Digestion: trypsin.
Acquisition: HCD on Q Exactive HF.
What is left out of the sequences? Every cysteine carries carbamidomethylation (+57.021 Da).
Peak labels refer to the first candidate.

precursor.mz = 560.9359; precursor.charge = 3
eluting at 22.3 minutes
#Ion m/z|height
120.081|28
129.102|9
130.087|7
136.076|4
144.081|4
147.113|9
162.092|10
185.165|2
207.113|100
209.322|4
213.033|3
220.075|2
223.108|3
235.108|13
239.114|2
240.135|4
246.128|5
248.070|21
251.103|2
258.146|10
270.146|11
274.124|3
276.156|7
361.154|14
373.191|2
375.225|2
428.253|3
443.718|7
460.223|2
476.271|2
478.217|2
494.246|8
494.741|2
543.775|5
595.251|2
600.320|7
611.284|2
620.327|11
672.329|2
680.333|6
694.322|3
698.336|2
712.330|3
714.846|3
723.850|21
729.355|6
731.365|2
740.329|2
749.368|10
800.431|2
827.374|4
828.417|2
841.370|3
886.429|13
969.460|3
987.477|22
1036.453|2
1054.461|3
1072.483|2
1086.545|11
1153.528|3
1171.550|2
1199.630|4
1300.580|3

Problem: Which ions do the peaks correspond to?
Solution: 120.081 [immonium F], 129.102 [y1-18], 130.087 [y1-17], 147.113 [y1], 207.113 [a2], 220.075 [internal-SC-28], 235.108 [b2], 239.114 [internal-TH], 246.128 [internal-CL-28], 248.070 [internal-SC], 258.146 [y2-18], 274.124 [internal-CL], 276.156 [y2], 361.154 [internal-SCL], 373.191 [internal-CLV], 375.225 [y3], 443.718 [y8^2], 460.223 [internal-SCLV], 476.271 [y4], 494.246 [y9^2], 543.775 [y10^2], 595.251 [b5], 600.320 [y11^2], 620.327 [y6], 680.333 [y12^2], 694.322 [b6], 714.846 [y13-18^2], 723.850 [y13^2], 731.365 [y7-18], 749.368 [y7], 886.429 [y8], 969.460 [y9-18], 987.477 [y9], 1086.545 [y10], 1199.630 [y11]

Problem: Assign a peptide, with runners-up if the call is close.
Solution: SFSCLVTHEGSTVEK
Posterior probability: 99%

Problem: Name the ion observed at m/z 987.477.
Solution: The ion y9 gives the peak at m/z 987.477; it corresponds to the last 9 residues (THEGSTVEK), charge 1+.

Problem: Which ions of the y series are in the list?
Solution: y1, y2, y3, y4, y6, y7, y8, y9, y10, y11, y12 and y13.

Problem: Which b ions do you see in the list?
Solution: b2, b5 and b6.

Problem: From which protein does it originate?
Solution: Ig-like domain-containing protein (A0A452QA21, Ursus americanus), residues 93 to 107; number of other genes with the same peptide: 8.